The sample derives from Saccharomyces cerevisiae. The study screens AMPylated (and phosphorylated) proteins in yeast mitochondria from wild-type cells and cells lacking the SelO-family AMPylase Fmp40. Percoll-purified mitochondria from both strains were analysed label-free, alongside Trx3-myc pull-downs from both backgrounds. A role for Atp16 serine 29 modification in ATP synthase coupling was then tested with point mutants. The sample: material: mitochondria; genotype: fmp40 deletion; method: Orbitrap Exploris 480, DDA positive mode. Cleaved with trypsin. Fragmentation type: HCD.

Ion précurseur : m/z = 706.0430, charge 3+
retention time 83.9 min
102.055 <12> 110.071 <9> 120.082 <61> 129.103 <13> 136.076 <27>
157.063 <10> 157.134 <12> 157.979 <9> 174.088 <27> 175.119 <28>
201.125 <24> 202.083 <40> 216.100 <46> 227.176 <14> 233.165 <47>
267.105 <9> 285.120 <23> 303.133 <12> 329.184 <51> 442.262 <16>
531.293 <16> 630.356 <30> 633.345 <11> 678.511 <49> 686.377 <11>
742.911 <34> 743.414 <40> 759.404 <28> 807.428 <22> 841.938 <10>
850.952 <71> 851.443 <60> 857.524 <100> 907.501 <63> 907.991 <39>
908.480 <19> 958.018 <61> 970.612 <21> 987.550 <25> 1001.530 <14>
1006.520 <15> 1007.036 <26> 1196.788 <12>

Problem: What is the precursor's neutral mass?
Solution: Applying (m/z − 1.00728) × 3 yields 2115.107 Da.

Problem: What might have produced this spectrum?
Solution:
1) NSTLSEIRDIEVEVENLR - 90%

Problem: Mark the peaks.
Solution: 850.952 = y14++ | 907.501 = y15++ | 958.018 = y16++ | 743.414 = y12++ M+1 | 202.083 = b2 | 742.911 = y12++ | 630.356 = y5 | 759.404 = y6 | 175.119 = y1 | 174.088 = a2 | 285.120 = b3-H2O | 807.428 = y13++ | 531.293 = y4 | 1001.530 = y17++ | 102.055 = E immonium | 303.133 = b3 | 686.377 = y11++ | 841.938 = y14-H2O++

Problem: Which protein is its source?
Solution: Mitochondrial division protein 1 (MDV1, P47025), residues 245 to 262.

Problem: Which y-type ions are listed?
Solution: y1, y4, y5, y6, y11, y12, y13, y14, y15, y16 and y17.